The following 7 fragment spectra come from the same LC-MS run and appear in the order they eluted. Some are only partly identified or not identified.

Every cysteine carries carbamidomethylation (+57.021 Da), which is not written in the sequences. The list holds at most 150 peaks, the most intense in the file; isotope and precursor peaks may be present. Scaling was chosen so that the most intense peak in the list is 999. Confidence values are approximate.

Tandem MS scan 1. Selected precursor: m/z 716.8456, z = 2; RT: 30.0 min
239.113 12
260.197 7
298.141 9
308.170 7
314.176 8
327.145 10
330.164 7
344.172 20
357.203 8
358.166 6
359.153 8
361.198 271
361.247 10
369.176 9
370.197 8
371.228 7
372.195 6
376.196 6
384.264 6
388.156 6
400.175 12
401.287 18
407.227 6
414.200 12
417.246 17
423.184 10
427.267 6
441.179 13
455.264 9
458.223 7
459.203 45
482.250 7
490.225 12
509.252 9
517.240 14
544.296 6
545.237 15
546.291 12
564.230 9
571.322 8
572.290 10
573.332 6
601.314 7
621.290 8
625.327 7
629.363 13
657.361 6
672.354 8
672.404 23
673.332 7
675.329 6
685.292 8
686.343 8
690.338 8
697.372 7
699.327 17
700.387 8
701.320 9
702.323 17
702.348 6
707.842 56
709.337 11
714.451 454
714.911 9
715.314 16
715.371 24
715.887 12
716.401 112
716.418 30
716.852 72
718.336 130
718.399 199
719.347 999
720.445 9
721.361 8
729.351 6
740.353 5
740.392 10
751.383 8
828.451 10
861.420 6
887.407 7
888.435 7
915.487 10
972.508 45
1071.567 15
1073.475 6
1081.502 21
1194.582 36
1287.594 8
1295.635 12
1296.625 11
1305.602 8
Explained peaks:
417.246	y4+
546.291	y5+ +E
675.329	y6+ +E
861.420	y7+ +W
1081.502	y9+ +GY
1194.582	y10+ +L
1295.635	y11+ +T
239.113	b2+ +HT
572.290	b5+ +LGY
887.407	b7+ +WE
1073.475	b9+ +EG
740.353	b6-H2O+
707.842	p-H2O++
716.852	p++
Interpretation: HTLGYWEEGNVK
Confidence: probable, 90%
Runners-up: -
Modified residues: none
Formula: C65H93N17O20
Observed mass: 1431.677 Da

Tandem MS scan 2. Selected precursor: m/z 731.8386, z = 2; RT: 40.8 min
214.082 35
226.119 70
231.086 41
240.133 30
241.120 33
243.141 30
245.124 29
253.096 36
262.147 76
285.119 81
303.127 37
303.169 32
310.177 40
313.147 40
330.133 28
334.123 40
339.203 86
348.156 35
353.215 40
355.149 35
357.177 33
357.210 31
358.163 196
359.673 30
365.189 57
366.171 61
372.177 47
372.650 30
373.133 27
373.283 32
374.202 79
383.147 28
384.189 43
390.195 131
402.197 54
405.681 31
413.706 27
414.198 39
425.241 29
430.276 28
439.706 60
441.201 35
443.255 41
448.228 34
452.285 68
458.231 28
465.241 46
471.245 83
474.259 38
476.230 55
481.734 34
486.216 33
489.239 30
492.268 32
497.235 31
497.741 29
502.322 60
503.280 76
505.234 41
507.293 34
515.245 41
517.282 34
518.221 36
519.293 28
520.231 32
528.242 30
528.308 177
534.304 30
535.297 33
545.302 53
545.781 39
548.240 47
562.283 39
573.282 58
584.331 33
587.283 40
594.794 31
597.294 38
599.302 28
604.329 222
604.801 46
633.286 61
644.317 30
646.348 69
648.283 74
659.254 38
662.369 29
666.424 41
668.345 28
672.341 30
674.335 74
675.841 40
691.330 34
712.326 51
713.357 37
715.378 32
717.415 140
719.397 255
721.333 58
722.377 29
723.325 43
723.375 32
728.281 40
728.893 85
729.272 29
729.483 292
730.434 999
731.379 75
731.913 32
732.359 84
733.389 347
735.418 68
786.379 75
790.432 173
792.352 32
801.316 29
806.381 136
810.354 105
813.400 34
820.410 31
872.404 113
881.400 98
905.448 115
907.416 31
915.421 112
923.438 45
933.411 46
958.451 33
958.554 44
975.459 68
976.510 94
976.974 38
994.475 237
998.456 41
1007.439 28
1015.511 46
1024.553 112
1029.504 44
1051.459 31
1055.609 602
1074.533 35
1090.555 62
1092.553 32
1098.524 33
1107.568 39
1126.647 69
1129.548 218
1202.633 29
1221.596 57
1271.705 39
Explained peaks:
310.177	y2+ +YK
672.341	y5+ +SQF
786.379	y6+ +N
915.421	y7+ +E
1129.548	y9+ +TL
334.123	b2+ +WM[Oxidation]
723.325	p-NH3++
Interpretation: WM[Oxidation]TLENSQFYK
Confidence: probable, 90%
Runners-up: -
Modified residues: oxidation on M2
Formula: C67H95N15O20S
Observed mass: 1461.663 Da

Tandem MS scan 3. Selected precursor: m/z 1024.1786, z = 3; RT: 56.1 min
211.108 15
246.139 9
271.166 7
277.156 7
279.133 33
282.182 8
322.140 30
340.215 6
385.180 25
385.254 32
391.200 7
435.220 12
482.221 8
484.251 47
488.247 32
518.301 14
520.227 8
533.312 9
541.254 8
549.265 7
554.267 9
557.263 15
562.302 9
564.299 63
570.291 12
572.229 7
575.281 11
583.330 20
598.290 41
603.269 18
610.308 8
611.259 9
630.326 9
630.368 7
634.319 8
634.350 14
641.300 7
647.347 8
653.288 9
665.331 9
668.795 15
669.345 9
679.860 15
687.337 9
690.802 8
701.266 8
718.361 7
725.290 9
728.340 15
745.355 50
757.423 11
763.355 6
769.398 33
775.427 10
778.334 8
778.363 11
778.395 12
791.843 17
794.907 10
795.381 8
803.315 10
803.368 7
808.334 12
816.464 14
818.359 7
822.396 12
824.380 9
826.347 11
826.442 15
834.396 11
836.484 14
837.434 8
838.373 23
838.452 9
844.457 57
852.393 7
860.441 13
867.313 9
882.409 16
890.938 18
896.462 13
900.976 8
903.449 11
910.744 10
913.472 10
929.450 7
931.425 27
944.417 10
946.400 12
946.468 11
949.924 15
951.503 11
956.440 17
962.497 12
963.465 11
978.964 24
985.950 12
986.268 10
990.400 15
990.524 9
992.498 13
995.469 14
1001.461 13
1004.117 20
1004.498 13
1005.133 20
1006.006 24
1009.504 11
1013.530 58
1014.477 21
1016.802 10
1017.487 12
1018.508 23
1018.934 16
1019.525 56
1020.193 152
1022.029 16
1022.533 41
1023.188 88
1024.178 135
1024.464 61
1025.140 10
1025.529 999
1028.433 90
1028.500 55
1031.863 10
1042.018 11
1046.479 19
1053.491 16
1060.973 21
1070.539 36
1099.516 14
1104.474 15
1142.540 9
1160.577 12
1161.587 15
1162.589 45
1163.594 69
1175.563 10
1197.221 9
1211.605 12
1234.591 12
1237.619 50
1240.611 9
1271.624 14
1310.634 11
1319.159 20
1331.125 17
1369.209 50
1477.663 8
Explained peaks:
271.166	y5++
836.484	y8+ +PTP
1013.530	y18++
1070.539	y19++ +N
1163.594	y20++ +W
322.140	b3+ +TGY
435.220	b4+ +L
598.290	b5+ +Y
745.355	b6+ +F
931.425	b7+ +W
1142.540	b9+ +NP
1028.433	b8-NH3+
570.291	a5+
1018.508	p-NH3+++
1024.178	p+++
Interpretation: TGYLYFWNPETNVTQYEKPTPSLPPK
Confidence: probable, 90%
Runners-up: -
Modified residues: none
Formula: C145H208N32O42
Protein: DEAD-box ATP-dependent RNA helicase 14 (RH14, Q8H136)
Observed mass: 3069.514 Da

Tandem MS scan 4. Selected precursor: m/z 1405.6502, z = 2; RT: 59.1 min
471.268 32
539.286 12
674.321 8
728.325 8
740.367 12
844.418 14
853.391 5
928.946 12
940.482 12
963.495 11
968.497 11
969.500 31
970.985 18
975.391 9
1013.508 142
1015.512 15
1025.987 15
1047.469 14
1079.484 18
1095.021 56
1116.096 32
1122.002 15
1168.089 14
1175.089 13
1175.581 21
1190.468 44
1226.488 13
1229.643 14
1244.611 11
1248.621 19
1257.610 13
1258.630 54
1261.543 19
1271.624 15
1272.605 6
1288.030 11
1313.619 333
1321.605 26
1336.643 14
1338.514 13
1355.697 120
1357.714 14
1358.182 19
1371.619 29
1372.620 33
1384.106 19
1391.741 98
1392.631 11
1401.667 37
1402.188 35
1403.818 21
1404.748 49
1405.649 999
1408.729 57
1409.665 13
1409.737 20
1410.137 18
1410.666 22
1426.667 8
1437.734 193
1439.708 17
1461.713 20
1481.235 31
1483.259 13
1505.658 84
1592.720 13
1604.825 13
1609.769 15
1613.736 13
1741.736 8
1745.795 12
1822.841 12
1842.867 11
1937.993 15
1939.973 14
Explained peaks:
471.268	y5+
740.367	y8+ +PGD
940.482	y10+ +TV
539.286	b6+
1015.512	b10+
1336.643	b13+ +YGT
1405.649	p++
Interpretation: GPVEGVIFTDYGTDMGSGSTVPGDPAGAR
Confidence: possible, 55%
Runners-up: -
Observed mass: 2809.286 Da

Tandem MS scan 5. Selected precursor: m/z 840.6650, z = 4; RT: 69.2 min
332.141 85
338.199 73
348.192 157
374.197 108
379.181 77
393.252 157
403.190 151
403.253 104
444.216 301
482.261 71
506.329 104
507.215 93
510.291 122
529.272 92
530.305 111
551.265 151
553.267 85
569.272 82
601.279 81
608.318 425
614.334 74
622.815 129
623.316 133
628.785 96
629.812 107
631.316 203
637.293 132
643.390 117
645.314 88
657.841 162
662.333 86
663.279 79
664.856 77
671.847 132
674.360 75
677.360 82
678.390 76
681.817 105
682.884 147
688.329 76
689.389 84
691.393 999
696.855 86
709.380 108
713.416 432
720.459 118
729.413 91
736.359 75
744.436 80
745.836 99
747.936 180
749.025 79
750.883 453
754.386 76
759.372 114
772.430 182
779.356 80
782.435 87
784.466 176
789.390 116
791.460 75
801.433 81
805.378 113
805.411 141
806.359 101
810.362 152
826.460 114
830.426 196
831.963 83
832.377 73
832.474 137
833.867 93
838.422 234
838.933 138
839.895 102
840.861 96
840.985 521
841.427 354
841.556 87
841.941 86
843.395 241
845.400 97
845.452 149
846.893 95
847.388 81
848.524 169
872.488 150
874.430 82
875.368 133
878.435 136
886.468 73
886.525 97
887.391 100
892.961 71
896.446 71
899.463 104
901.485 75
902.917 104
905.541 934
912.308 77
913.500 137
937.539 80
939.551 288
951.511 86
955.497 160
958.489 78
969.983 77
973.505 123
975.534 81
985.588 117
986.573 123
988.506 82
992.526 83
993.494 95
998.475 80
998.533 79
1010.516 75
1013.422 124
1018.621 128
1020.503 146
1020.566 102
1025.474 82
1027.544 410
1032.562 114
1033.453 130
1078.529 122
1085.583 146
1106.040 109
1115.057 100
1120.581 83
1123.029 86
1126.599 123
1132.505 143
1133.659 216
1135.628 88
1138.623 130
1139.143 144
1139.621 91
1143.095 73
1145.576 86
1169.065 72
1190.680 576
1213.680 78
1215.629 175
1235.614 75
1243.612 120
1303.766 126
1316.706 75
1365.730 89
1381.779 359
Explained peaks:
713.416	y6+
784.466	y7+ +A
913.500	y8+ +E
1027.544	y9+ +N
1126.599	y10+ +V
614.334	y11++ +T
348.192	b3+ +VFT
1033.453	b9+
1132.505	b10+ +V
1010.516	y9-NH3+
826.460	y15-H2O++
1106.040	y21-NH3++
887.391	b8-H2O+
Interpretation: VFTPSEDEQVSAAEEALVTETVNEAPIEVQK
Confidence: probable, 90%
Runners-up: -
Modified residues: none
Formula: C145H231N35O56
Observed mass: 3358.631 Da
Likely interfering peptide: IEVIKDQIM[Oxidation]ELGDIGQTIIFVK (3+, m/z 840.13): y3+ 393.252, y7+ 848.524, y8+ 905.541, b8+ 939.551, y10+ 1133.659, y11+ 1190.680, b10+ 1215.629, y12+ 1303.766

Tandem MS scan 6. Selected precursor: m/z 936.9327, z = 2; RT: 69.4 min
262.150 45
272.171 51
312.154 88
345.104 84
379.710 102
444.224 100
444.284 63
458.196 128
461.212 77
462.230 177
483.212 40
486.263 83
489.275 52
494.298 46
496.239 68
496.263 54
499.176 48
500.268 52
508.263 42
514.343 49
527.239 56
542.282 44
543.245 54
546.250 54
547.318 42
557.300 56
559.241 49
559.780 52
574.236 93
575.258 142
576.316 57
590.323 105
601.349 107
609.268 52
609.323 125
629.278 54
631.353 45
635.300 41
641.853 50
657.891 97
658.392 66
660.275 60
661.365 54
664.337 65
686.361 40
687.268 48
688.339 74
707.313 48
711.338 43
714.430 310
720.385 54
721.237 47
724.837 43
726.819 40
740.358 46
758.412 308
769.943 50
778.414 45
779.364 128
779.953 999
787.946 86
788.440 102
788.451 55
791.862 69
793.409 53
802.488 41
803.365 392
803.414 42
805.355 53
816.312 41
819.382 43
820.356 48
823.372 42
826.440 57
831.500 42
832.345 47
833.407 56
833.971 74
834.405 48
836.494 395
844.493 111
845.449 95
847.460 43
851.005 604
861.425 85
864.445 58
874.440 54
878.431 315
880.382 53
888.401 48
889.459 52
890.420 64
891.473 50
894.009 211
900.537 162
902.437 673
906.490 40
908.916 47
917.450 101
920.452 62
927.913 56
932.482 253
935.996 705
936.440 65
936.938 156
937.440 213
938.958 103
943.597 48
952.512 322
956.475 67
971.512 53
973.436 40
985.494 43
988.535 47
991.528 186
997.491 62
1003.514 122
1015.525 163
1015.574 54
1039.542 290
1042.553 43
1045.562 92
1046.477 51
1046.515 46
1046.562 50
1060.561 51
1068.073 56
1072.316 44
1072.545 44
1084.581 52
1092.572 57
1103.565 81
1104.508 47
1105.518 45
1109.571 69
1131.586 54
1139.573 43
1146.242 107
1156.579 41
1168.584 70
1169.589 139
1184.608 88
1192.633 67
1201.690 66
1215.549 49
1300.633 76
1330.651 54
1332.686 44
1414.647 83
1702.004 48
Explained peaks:
494.298	y4+
609.323	y5+ +D
952.512	y8+ +PFV
1039.542	y9+ +S
1168.584	y10+ +E
1414.647	y12+ +DM
880.382	y15++ +SEE
574.236	b5+
312.154	b3-H2O+
687.268	b6-H2O+
816.312	b7-H2O+
Interpretation: ISEEDMESPFVDFLSK
Confidence: probable, 90%
Runners-up: -
Modified residues: none
Formula: C83H125N17O30S
Observed mass: 1871.851 Da

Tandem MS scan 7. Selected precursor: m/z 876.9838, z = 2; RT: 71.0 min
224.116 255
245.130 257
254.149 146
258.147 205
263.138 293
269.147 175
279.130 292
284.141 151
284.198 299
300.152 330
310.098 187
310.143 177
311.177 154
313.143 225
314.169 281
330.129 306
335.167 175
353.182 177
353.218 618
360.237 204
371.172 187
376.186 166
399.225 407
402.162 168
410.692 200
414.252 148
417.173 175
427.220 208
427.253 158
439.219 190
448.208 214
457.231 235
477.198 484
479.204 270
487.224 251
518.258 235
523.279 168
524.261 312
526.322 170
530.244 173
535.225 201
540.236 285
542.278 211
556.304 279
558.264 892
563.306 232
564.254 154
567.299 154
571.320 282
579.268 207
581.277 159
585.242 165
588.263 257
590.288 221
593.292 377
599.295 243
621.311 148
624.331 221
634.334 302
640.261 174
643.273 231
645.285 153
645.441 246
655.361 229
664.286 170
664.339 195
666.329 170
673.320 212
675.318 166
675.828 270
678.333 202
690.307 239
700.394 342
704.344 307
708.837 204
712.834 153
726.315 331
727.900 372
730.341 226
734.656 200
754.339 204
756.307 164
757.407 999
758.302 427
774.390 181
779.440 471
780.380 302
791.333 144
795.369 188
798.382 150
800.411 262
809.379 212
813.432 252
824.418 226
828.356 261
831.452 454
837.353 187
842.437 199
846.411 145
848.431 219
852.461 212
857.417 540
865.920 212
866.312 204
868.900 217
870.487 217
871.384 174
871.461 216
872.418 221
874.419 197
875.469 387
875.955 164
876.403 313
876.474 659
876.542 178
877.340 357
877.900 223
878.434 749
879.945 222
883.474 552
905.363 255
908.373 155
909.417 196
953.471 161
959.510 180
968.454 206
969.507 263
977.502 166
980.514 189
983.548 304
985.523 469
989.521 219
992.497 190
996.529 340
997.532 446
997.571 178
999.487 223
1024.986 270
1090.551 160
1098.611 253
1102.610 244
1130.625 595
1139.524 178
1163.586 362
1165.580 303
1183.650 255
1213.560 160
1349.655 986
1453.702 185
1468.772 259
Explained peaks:
700.394	y6+
757.407	y7+ +G
870.487	y8+ +L
985.523	y9+ +D
1098.611	y10+ +L
284.198	b3+ +AVI
526.322	b5+ +LE
655.361	b6+ +E
883.474	b8+ +LD
Interpretation: AVILEELDLGPDDLLK
Confidence: probable, 90%
Runners-up: -
Modified residues: none
Formula: C79H133N17O27
Observed mass: 1751.953 Da

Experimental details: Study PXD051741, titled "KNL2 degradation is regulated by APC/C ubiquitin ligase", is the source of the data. The sample was sourced from Arabidopsis thaliana. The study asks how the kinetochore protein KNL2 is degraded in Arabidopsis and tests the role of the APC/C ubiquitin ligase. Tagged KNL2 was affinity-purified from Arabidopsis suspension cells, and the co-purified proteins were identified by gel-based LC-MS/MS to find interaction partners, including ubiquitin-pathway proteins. Experimental condition: extract: IgG bead affinity purification, in-gel tryptic digest. The peptides result from digestion with trypsin. The spectra were recorded on maXis.